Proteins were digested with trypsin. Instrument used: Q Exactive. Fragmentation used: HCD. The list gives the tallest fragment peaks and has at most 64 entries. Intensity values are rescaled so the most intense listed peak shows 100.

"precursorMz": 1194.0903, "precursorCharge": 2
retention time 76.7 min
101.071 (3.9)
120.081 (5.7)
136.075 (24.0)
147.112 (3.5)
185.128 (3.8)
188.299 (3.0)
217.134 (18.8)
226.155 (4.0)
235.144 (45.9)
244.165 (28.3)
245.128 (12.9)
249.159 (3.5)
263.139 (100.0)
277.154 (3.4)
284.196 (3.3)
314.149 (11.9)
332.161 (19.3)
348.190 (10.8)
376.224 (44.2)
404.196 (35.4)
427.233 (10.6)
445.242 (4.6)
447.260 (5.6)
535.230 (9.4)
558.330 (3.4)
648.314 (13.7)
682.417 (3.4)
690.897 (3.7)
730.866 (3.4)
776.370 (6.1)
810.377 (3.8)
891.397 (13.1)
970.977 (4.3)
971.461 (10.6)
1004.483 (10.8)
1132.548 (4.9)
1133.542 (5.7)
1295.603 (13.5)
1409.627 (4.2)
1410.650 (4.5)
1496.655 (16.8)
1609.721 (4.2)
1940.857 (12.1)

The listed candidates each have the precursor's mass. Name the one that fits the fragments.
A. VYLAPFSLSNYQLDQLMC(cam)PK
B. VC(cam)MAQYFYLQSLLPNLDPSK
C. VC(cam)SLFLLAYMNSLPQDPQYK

Selected: A, VYLAPFSLSNYQLDQLMC(cam)PK.

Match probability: 99%
Explained peaks: 101.071 [Imm-Q], 120.081 [Imm-F], 136.075 [Imm-Y], 147.112 [y1], 185.128 [internal LA], 226.155 [y2-H2O], 235.144 [a2], 244.165 [y2], 245.128 [b2-H2O], 249.159 [internal YL-CO], 263.139 [b2], 277.154 [internal YL], 314.149 [internal PFS-H2O], 332.161 [internal PFS], 348.190 [internal YLA], 376.224 [b3], 404.196 [y3], 445.242 [internal YLAP], 447.260 [b4], 535.230 [y4], 648.314 [y5], 776.370 [y6], 891.397 [y7], 970.977 [y16²⁺], 1004.483 [y8], 1132.548 [y9], 1133.542 [y9 M+1], 1295.603 [y10], 1409.627 [y11], 1496.655 [y12]